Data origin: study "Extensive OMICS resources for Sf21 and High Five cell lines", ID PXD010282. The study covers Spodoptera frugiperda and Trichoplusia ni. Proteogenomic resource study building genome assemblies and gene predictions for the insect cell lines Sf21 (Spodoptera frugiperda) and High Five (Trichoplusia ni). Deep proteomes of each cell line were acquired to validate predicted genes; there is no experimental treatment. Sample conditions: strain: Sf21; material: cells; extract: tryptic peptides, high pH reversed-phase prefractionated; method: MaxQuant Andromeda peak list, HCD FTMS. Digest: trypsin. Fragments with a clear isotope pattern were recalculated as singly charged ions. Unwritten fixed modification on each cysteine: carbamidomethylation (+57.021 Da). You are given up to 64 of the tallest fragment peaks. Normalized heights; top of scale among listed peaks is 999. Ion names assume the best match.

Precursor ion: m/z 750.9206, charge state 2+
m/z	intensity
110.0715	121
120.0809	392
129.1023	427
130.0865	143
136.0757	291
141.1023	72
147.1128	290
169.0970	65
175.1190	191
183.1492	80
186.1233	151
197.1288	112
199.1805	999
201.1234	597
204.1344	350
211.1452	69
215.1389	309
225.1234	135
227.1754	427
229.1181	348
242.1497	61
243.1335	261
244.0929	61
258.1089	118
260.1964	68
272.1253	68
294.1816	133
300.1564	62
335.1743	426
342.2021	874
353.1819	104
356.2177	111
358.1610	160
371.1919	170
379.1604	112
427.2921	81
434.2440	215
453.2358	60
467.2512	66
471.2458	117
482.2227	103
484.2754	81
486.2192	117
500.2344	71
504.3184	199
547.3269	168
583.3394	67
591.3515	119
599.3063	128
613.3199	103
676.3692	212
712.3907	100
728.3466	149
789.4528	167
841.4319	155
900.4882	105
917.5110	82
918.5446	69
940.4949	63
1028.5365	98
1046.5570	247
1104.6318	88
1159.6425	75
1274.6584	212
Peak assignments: [(147.1128, "y1"), (204.1344, "y2"), (335.1743, "y3"), (434.2440, "y4"), (547.3269, "y5"), (676.3692, "y6"), (789.4528, "y7"), (917.5110, "y8"), (1046.5570, "y9"), (1159.6425, "y10"), (1274.6584, "y11"), (227.1754, "b2"), (342.2021, "b3"), (712.3907, "b6"), (129.1023, "y1-18"), (130.0865, "y1-17"), (186.1233, "y2-18"), (900.4882, "y8-17"), (1028.5365, "y9-18"), (199.1805, "a2"), (201.1234, "internal-LD-28"), (215.1389, "internal-IE-28"), (225.1234, "internal-IE-18"), (229.1181, "internal-LD"), (242.1497, "internal-QI"), (243.1335, "internal-IE"), (258.1089, "internal-EQ"), (353.1819, "internal-IEQ-18"), (356.2177, "internal-IEL"), (358.1610, "internal-DIE"), (371.1919, "internal-IEQ"), (471.2458, "internal-LDIE"), (484.2754, "internal-IEQI"), (486.2192, "internal-DIEQ"), (500.2344, "internal-EQIE")]
Sequence: ILDIEQIELVMGK (prob. 99%)
Modified residues: none; Mass error: -0.2 ppm